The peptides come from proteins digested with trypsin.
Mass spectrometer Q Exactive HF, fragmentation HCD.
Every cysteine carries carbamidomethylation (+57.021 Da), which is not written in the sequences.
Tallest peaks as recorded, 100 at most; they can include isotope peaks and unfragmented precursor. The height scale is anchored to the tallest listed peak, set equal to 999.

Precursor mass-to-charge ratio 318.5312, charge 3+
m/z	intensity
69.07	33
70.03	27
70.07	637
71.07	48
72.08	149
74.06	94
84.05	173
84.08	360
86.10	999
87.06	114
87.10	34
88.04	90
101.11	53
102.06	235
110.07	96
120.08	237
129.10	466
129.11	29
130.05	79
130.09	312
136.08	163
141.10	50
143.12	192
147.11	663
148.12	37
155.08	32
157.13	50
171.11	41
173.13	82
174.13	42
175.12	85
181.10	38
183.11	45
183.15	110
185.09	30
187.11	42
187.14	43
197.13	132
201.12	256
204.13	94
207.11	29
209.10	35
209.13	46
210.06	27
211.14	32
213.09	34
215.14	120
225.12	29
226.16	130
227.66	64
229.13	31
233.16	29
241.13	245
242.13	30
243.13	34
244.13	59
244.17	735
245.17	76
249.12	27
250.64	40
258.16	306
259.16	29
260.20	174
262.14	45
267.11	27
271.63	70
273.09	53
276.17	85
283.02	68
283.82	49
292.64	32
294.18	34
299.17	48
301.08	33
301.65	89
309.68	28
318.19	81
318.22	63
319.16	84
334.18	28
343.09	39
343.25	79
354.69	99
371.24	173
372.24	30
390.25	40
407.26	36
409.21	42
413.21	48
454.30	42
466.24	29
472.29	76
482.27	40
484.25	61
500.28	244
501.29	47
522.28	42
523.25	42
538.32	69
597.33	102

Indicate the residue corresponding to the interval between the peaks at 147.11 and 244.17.
A difference of 97.06 is observed; it matches proline (P), residue mass 97.05.

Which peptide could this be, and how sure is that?
TRIEPIPK
Certainty: 0.99

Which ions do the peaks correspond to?
imm P 70.07
imm P M+1 71.07
y1^2 74.06
imm E-18 84.05
imm K-17 84.08
imm L/I 86.10
imm L/I M+1 87.10
imm K 101.11
imm E 102.06
y1-18 129.10
imm R 129.11
y1-17 130.09
y1 147.11
y1 M+1 148.12
int PI-28 183.15
int PI 211.14
int IE-28 215.14
int IE-18 225.12
y2-18 226.16
y4^2 227.66
b2-17 241.13
b2-17 M+1 242.13
int IE 243.13
y2 244.17
y2 M+1 245.17
b4^2 250.64
b2 258.16
b2 M+1 259.16
b5^2 299.17
a3 343.25
b3 371.24
b3 M+1 372.24
y4 454.30
a4 472.29
b4-18 482.27
b4 500.28
b4 M+1 501.29
b5 597.33